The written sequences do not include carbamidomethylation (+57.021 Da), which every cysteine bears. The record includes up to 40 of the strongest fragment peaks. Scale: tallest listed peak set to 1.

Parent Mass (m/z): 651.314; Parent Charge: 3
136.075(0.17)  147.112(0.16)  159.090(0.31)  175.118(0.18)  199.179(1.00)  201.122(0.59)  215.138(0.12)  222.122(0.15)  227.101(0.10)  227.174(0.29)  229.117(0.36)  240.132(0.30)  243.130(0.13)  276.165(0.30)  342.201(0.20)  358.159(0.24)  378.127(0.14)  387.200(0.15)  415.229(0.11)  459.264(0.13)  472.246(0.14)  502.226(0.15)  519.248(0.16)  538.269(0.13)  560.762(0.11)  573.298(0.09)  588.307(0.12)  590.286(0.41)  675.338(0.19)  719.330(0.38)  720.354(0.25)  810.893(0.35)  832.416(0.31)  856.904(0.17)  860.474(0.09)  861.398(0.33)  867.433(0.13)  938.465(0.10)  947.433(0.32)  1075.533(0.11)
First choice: [Gln->pyro-Glu]-QKFDDFLKDLEANETR, probability 0.90
Mods: cyclisation to pyroglutamate on the N-terminus
Intensity explained: 40%
Backbone bonds with an ion: 11 of 15
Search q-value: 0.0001
Protein: SH3 domain-containing protein (TRIADDRAFT_59818, B3S6I6)
Order not shown by the fragments: Q1-K2, D5-L7, N13-E14
Assignments:
136.075(0.17) [n/a]  147.112(0.16) [n/a]  159.090(0.31) [n/a]  175.118(0.18) [y1+]  199.179(1.00) [n/a]  201.122(0.59) [n/a]  215.138(0.12) [n/a]  222.122(0.15) [b2-H2O+]  227.101(0.10) [n/a]  227.174(0.29) [n/a]  229.117(0.36) [n/a]  240.132(0.30) [b2+]  243.130(0.13) [n/a]  276.165(0.30) [y2+]  342.201(0.20) [n/a]  358.159(0.24) [int. DLE]  378.127(0.14) [int. FDD]  387.200(0.15) [b3+]  415.229(0.11) [n/a]  459.264(0.13) [n/a]  472.246(0.14) [n/a]  502.226(0.15) [b4+]  519.248(0.16) [y4+]  538.269(0.13) [y9++]  560.762(0.11) [b9++]  573.298(0.09) [n/a]  588.307(0.12) [n/a]  590.286(0.41) [y5+]  675.338(0.19) [n/a]  719.330(0.38) [y6+]  720.354(0.25) [n/a]  810.893(0.35) [n/a]  832.416(0.31) [y7+]  856.904(0.17) [y14++]  860.474(0.09) [n/a]  861.398(0.33) [n/a]  867.433(0.13) [n/a]  938.465(0.10) [n/a]  947.433(0.32) [y8+]  1075.533(0.11) [y9+]

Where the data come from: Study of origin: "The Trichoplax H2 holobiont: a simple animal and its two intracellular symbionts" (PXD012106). The analysed material came from Trichoplax sp. H2. Sample details: material: whole animals. The protein sample was treated with trypsin for digestion. Fragmentation: HCD; instrument: Q Exactive.